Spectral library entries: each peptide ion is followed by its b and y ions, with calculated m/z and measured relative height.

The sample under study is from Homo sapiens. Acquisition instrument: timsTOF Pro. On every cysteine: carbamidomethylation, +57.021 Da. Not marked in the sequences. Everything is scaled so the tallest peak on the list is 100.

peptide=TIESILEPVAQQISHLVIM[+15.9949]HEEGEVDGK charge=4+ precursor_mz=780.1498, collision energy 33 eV
m/z=215.14, intensity=100, id=b2
m/z=431.21, intensity=59, id=b4
m/z=344.18, intensity=55, id=b3
m/z=319.16, intensity=51, id=y3
m/z=544.30, intensity=47, id=b5
m/z=573.74, intensity=47, id=y10²⁺
m/z=968.98, intensity=47, id=y17²⁺
m/z=733.34, intensity=41, id=y7
m/z=604.29, intensity=39, id=y6
m/z=1166.58, intensity=37, id=y21²⁺
m/z=1068.52, intensity=34, id=y19²⁺
m/z=1118.06, intensity=31, id=y20²⁺
m/z=848.40, intensity=31, id=y15²⁺
m/z=786.42, intensity=27, id=b7
m/z=904.95, intensity=10, id=y16²⁺

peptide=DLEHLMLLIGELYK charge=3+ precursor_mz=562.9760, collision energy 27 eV
m/z=361.71, intensity=100, id=y6²⁺
m/z=739.34, intensity=91, id=b6
m/z=423.26, intensity=90, id=y3
m/z=608.30, intensity=73, id=b5
m/z=495.22, intensity=71, id=b4
m/z=310.18, intensity=66, id=y2
m/z=552.30, intensity=64, id=y4
m/z=852.43, intensity=61, id=b7
m/z=722.41, intensity=54, id=y6
m/z=609.32, intensity=53, id=y5
m/z=729.90, intensity=47, id=y12²⁺
m/z=835.49, intensity=40, id=y7
m/z=770.91, intensity=39, id=b13²⁺
m/z=965.51, intensity=33, id=b8
m/z=948.58, intensity=7, id=y8

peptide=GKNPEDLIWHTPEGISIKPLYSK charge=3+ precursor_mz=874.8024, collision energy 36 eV
m/z=1113.59, intensity=100, id=y19²⁺
m/z=300.17, intensity=94, id=b3
m/z=787.88, intensity=61, id=b14²⁺
m/z=1113.60, intensity=45, id=b20²⁺
m/z=1162.12, intensity=36, id=y20²⁺
m/z=1053.54, intensity=24, id=b9

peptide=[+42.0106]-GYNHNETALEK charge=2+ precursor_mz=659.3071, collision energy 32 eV
m/z=389.24, intensity=100, id=y3
m/z=377.15, intensity=95, id=b3
m/z=276.16, intensity=94, id=y2
m/z=1042.46, intensity=87, id=b9
m/z=460.28, intensity=82, id=y4
m/z=858.34, intensity=72, id=b7
m/z=690.37, intensity=53, id=y6
m/z=929.37, intensity=46, id=b8
m/z=1171.50, intensity=42, id=b10
m/z=804.41, intensity=12, id=y7

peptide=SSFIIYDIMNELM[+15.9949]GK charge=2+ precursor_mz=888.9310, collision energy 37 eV
m/z=548.31, intensity=100, id=b5
m/z=838.38, intensity=98, id=y7
m/z=351.17, intensity=97, id=y3
m/z=1066.49, intensity=80, id=y9
m/z=1229.55, intensity=71, id=y10
m/z=435.22, intensity=70, id=b4
m/z=464.25, intensity=68, id=y4
m/z=707.34, intensity=60, id=y6
m/z=951.46, intensity=47, id=y8
m/z=1342.64, intensity=45, id=y11

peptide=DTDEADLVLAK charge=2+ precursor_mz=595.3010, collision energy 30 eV
m/z=658.41, intensity=100, id=y6
m/z=461.15, intensity=67, id=b4
m/z=430.30, intensity=53, id=y4
m/z=332.11, intensity=48, id=b3
m/z=532.19, intensity=42, id=b5
m/z=972.45, intensity=40, id=b9
m/z=858.49, intensity=30, id=y8
m/z=543.39, intensity=29, id=y5
m/z=1074.57, intensity=29, id=y10
m/z=1043.49, intensity=25, id=b10
m/z=729.45, intensity=18, id=y7
m/z=973.52, intensity=17, id=y9